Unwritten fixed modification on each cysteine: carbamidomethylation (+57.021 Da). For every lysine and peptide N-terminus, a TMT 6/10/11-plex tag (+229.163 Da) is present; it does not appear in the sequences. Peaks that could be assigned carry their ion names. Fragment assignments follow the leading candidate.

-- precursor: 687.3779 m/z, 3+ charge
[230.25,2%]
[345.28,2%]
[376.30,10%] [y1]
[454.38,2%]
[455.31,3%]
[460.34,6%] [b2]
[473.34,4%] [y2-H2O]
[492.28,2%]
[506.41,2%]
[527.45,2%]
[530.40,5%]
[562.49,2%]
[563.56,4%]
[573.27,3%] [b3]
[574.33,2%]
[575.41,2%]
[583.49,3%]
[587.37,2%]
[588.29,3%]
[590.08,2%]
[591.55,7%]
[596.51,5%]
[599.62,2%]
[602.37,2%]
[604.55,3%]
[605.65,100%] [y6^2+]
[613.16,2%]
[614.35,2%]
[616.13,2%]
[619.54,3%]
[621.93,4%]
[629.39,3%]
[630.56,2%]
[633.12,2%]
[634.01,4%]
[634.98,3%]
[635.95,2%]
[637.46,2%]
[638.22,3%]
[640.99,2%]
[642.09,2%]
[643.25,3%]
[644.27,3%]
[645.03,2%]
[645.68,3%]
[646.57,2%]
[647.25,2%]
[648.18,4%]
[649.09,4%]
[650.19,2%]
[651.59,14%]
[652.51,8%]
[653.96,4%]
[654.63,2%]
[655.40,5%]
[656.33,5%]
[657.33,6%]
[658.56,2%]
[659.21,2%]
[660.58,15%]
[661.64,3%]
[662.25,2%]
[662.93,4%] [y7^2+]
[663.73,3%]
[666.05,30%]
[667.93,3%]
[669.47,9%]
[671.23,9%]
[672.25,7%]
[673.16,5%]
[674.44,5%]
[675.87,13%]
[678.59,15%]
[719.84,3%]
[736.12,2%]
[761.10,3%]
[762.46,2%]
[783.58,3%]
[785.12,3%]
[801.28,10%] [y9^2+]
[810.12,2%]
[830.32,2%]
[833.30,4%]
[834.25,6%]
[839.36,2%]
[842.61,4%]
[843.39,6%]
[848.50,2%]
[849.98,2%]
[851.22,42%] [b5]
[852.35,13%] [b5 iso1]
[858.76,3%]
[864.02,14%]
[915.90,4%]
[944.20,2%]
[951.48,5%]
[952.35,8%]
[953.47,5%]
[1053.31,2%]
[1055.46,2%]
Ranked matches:
1. DDIYDPTYKDK (99%)
Modified residues: only the fixed ones
Theoretical neutral mass: 2059.1082 Da
Mass error: +1.8 ppm
Matched intensity: 34%
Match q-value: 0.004
From protein: Stearoyl-CoA desaturase (SCD, O00767)
Location: 52-62

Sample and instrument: The sample originates from Homo sapiens. Sample conditions: run type: fraction series; material: hiPSC-derived pancreatic endocrine cells and adult pancreatic islets (mixed in TMT pool); extract: basic pH reversed-phase peptide fraction. Digested with trypsin. Acquired on Orbitrap Fusion with CID. The fragment scans are low resolution (about ±0.5 m/z).